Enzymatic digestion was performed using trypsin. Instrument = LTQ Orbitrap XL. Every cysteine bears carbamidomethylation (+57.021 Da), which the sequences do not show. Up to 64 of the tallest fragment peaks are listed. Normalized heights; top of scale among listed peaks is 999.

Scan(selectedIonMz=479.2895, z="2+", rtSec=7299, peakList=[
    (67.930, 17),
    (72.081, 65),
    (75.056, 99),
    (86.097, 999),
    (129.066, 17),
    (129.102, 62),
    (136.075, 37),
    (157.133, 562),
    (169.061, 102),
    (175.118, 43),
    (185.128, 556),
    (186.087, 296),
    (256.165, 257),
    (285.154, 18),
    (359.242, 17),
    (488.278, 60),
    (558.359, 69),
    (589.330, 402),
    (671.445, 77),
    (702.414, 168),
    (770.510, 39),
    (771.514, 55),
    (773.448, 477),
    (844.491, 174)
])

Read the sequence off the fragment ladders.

Precursor neutral mass is 956.564 Da (m/z 479.2895, charge state 2+).

y ions read from the C-terminal end; the starting point is water plus a proton (19.018):
y1 175.118: +156.100 = R
y3 359.242: +184.124 = a gap that may be A + L/I (this step gives no order)
y4 488.278: +129.036 = E
y5 589.330: +101.052 = T
y6 702.414: +113.084 = L/I
y7 773.448: +71.034 = A
y8 844.491: +71.043 = A
Difference between MH+ and the last y ion: 113.08 = L/I

The b ions, taken from the N-terminus, build up from a proton (1.007):
b2 185.128: +184.121 = a gap that may be A + L/I (this step gives no order)
b3 256.165: +71.037 = A

The steps fix LAALTE(184.124 Da)R, where a mass stands for residues that they leave open. Leu and Ile weigh the same, so both are written L.

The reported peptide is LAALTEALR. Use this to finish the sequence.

The gap of 184.124 is AL, calculated 184.121.
Its calculated mass is 956.565 Da, and the precursor gives 956.564.

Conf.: 0.99
Peak assignments: {"86.097": "Imm-L/I", "157.133": "a2", "175.118": "y1", "185.128": "b2", "256.165": "b3", "359.242": "y3", "488.278": "y4", "589.330": "y5", "702.414": "y6", "773.448": "y7", "844.491": "y8"}
Apparently also in the isolation window: GQVLAIGGLK (2+, m/z 478.30): b2 186.087, b3 285.154, y6 558.359, y7 671.445, y8 770.510